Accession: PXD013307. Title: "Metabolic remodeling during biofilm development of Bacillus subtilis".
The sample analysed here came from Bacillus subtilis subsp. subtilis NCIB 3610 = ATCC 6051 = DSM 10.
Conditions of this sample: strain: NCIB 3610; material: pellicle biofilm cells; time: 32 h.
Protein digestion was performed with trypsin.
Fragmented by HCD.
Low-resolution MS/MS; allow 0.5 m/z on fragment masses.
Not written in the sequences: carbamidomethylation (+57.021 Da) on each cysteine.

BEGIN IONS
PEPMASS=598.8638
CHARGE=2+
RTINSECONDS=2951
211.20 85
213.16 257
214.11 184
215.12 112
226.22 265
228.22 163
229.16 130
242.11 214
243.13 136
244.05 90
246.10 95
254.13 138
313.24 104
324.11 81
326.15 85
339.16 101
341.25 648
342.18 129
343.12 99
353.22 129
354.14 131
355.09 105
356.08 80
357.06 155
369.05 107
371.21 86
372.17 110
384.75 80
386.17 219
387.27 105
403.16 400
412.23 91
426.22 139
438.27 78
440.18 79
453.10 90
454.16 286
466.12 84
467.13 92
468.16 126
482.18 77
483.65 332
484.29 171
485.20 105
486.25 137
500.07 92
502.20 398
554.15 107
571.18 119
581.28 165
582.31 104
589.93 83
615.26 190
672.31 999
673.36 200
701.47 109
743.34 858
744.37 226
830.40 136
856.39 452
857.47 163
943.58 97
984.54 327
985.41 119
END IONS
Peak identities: 403.16 -> y3 +PMR; 502.20 -> y4 +V; 615.26 -> y5 +I; 672.31 -> y6 +G; 743.34 -> y7 +A; 372.17 -> y7^2+; 856.39 -> y8 +L; 984.54 -> y9 +Q; 213.16 -> b2 +LV; 341.25 -> b3 +Q; 454.16 -> b4 +L; 324.11 -> b3-NH3; 313.24 -> a3; 426.22 -> a4; 589.93 -> precursor-H2O^2+; 673.36 -> y6 isotope; 744.37 -> y7 isotope; 857.47 -> y8 isotope; 985.41 -> y9 isotope
Rank 1: LVQLAGIVPMR
P(correct): 99%
Mass error: +1.6 ppm; Intensity explained: 52%; Protein match: Polyketide synthase PksN (pksN, O31782); Protein positions: 2377-2387; Species: Bacillus subtilis; Neutral mass: 1195.713 Da; Residues whose order the peaks leave open: L1-V2, P9-R11